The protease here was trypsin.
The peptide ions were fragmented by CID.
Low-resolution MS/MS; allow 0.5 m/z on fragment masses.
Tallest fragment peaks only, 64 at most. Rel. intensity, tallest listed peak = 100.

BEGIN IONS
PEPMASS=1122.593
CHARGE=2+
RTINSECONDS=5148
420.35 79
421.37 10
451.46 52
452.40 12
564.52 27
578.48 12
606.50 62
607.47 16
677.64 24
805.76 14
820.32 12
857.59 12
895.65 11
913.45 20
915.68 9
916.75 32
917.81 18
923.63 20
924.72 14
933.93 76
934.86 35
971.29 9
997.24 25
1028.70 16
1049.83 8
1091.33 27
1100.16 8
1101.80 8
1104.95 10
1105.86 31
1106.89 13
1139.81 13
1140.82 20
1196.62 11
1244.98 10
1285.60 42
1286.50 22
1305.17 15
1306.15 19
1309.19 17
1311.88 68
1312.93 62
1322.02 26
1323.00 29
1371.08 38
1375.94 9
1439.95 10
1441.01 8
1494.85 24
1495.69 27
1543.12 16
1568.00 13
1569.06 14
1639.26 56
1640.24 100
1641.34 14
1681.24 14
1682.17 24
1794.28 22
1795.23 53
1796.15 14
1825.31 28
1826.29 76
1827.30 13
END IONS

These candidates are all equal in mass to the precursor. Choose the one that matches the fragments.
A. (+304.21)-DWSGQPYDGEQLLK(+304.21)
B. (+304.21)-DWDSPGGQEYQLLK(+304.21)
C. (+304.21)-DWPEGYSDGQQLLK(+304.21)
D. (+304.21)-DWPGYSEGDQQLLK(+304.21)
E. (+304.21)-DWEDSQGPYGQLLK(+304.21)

Choice D ((+304.21)-DWPGYSEGDQQLLK(+304.21)).

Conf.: 0.99
Marked peaks:
420.35 b1
421.37 b1 13C
451.46 y1
452.40 y1 13C
564.52 y2
578.48 a2
606.50 b2
607.47 b2 13C
677.64 y3
805.76 y4
820.32 y12++
895.65 a5
913.45 y13++
915.68 y5-H2O
916.75 y5-NH3
917.81 y5-NH3 13C
923.63 b5
924.72 b5 13C
933.93 y5
934.86 y5 13C
1105.86 y7
1106.89 y7 13C
1139.81 b7
1196.62 b8
1311.88 b9
1312.93 b9 13C
1322.02 y9
1439.95 b10
1441.01 b10 13C
1568.00 b11
1569.06 b11 13C
1639.26 y12
1794.28 b13
1825.31 y13